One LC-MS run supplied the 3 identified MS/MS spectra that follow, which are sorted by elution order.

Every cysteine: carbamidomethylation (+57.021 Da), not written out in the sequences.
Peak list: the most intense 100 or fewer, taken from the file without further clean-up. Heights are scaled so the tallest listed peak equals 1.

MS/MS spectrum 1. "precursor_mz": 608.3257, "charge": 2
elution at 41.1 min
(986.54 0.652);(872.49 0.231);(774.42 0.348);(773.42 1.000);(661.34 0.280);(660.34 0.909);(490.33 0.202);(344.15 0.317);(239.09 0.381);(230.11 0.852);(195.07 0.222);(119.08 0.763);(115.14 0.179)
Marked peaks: 660.34 = y5, 773.42 = y6 +L, 872.49 = y7 +V, 986.54 = y8 +N, 230.11 = b2 +TQ, 344.15 = b3 +N, 661.34 = y5 iso1, 774.42 = y6 iso1
Sequences that fit: {"TQNVLGEK(gg)GR": "strong"}
Molecular formula: C49H86N18O18; Explained intensity: 72%; Cleavages seen: 4 of 9; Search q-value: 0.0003

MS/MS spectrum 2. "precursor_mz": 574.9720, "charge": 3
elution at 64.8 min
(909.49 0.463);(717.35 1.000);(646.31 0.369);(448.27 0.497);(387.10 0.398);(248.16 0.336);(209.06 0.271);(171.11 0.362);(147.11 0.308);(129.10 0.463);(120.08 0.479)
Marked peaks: 147.11 = y1 +K, 248.16 = y2 +T, 448.27 = y4 +TV, 909.49 = y8, 646.31 = b6, 717.35 = b7 +A, 129.10 = y1-18, 120.08 = Imm-F
Sequences that fit: {"TK(gg)STGGAPTFNVTVTK": "strong"}
Molecular formula: C74H123N21O26; Explained intensity: 79%; Cleavages seen: 6 of 15; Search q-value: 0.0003

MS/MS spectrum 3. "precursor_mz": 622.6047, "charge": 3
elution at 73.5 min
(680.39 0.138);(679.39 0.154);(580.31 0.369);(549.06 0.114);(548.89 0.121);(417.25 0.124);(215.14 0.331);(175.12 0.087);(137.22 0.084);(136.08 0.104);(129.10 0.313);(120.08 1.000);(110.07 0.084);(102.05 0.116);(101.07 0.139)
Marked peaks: 175.12 = y1 +R, 417.25 = y2 +K(gg), 580.31 = y3 +Y, 679.39 = y4 +V, 101.07 = a2, 102.05 = Imm-E, 120.08 = Imm-F, 136.08 = Imm-Y, 680.39 = y4 iso1
Sequences that fit: {"GAFFM(ox)DEDEEVYK(gg)R": "strong"}
Molecular formula: C81H116N20O29S; Explained intensity: 68%; Cleavages seen: 4 of 13; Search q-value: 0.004

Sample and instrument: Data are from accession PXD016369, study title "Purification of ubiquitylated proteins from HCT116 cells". Taxonomy: Homo sapiens. The study asks which proteins become ubiquitylated when human colon carcinoma cells are exposed to hyperosmotic stress. HCT116 cells were treated with 0.2 M sucrose for 0, 15 or 30 min in two biological replicate experiments, and di-Gly (ubiquitin remnant) peptides were profiled label-free. Experimental condition: strain: HCT116; material: cells; health: colon carcinoma; treatment: untreated; dose: 0 M; time: 0 min; extract: di-Gly peptide enrichment of TUBE-captured ubiquitylated proteins. For digestion, trypsin was used. Mass spectrometer: Q Exactive.